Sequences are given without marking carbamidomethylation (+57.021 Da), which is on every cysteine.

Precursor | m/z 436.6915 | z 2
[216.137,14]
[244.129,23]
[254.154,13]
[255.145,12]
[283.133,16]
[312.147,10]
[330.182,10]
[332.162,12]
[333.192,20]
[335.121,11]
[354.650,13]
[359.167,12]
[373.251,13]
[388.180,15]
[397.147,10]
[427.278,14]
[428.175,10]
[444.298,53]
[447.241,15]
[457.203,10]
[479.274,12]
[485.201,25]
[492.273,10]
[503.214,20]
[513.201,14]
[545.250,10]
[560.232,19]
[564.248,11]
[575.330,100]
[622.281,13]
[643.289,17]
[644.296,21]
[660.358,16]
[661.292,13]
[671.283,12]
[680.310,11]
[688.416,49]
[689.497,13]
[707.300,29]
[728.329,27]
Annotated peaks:
b3-H2O+: 255.145
b4+: 388.180
prec-NH3++: 428.175
y4+: 485.201
b5+: 503.214
b7+: 707.300
y6+: 728.329
ID: GSKDDFGF [very likely]
Elemental formula: C39H53N9O14 | Precursor error: -3.1 ppm | Bond coverage: 4 of 7 | Protein: TonB-dependent outer membrane receptor ChvT (chvT, A0A0H3CCA6) | Organism: Caulobacter vibrioides | Precursor neutral mass: 871.368 Da | Peptide ends: one end was not made by the enzyme | Order taken from the database: G1-S2, K3-D4, F6-G7

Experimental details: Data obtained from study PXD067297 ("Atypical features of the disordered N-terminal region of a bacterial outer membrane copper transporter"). organism=Caulobacter vibrioides NA1000. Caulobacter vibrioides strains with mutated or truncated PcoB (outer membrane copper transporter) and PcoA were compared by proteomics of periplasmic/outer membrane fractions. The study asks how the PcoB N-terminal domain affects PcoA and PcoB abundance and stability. Sample conditions: strain: NA1000; medium: PYE. Digestion of the proteins employed trypsin. The measurements were made on timsTOF Pro.